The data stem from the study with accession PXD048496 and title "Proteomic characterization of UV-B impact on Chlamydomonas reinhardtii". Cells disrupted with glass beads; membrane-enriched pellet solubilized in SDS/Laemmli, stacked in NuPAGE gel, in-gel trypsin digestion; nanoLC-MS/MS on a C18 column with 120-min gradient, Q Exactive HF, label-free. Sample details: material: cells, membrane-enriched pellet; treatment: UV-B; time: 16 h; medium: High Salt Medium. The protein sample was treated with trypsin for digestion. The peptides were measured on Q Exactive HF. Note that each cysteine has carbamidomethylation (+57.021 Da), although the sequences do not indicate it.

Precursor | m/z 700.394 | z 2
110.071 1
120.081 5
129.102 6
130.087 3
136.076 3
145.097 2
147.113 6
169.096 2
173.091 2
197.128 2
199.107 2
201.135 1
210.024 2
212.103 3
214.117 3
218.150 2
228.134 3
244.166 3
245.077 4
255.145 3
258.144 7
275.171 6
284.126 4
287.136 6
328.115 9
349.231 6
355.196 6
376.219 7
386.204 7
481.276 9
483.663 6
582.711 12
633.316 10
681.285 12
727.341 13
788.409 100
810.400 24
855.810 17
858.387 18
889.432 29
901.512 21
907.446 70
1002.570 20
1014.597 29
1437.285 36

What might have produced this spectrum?
1) TAGGVLLPESVTQK | confident

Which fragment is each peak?
129.102 -> y1-H2O; 130.087 -> y1-NH3; 145.097 -> a2; 147.113 -> y1; 173.091 -> b2; 212.103 -> b3-H2O; 214.117 -> internal GGV; 258.144 -> y2-NH3; 275.171 -> y2; 287.136 -> b4; 376.219 -> y3; 386.204 -> b5; 481.276 -> b6-H2O; 788.409 -> y7; 901.512 -> y8; 1014.597 -> y9

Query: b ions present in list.
b2, b4 and b5.